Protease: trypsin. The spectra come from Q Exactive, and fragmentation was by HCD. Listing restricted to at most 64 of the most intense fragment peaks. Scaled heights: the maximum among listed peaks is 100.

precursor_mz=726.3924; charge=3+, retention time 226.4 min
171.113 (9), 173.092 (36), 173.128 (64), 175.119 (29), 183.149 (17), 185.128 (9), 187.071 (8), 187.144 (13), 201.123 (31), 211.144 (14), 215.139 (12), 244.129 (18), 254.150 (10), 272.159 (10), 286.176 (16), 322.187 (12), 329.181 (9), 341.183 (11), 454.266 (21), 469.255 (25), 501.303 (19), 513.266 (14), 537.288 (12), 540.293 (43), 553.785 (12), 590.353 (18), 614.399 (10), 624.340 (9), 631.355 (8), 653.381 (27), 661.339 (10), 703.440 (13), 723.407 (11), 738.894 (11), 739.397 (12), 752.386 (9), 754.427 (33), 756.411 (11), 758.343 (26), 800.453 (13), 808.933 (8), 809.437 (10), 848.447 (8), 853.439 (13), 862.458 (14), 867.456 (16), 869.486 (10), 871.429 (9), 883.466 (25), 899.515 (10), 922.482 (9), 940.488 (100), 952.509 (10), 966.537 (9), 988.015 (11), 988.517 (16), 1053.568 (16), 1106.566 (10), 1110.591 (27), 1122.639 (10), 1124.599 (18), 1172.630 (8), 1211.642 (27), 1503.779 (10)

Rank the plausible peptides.
1) TAAPLPSTGAVTGLGETLAFFR, confident, 99%

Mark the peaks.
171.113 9 internal AV
173.092 36 b2
173.128 64 internal VT-CO
175.119 29 y1
183.149 17 internal PL-CO
185.128 9 internal LA
187.071 8 internal GE
187.144 13 internal TL-CO
201.123 31 internal VT
211.144 14 internal PL
215.139 12 internal TL
244.129 18 b3
254.150 10 internal AVT-H2O
272.159 10 internal AVT
286.176 16 internal TLA
322.187 12 y2
329.181 9 internal TGAV
341.183 11 b4
454.266 21 b5
469.255 25 y3
501.303 19 ?
513.266 14 internal PSTGAV
537.288 12 ?
540.293 43 y4
553.785 12 ?
590.353 18 ?
614.399 10 ?
624.340 9 ?
631.355 8 ?
653.381 27 y5
661.339 10 ?
703.440 13 ?
723.407 11 ?
738.894 11 ?
739.397 12 b8
752.386 9 ?
754.427 33 y6
756.411 11 ?
758.343 26 ?
800.453 13 ?
808.933 8 ?
809.437 10 ?
848.447 8 ?
853.439 13 ?
862.458 14 y17++
867.456 16 b10
869.486 10 ?
871.429 9 ?
883.466 25 y7
899.515 10 ?
922.482 9 y8-H2O
940.488 100 y8
952.509 10 ?
966.537 9 ?
988.015 11 ?
988.517 16 ?
1053.568 16 y9
1106.566 10 ?
1110.591 27 y10
1122.639 10 ?
1124.599 18 b13
1172.630 8 ?
1211.642 27 y11
1503.779 10 ?

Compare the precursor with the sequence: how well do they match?
With a calculated m/z of 726.3915, the error comes to +1.2 ppm.

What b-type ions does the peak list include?
b2, b3, b4, b5, b8, b10 and b13.

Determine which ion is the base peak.
The signal at m/z 940.488 is annotated y8: the last 8 residues (GETLAFFR), charge 1+.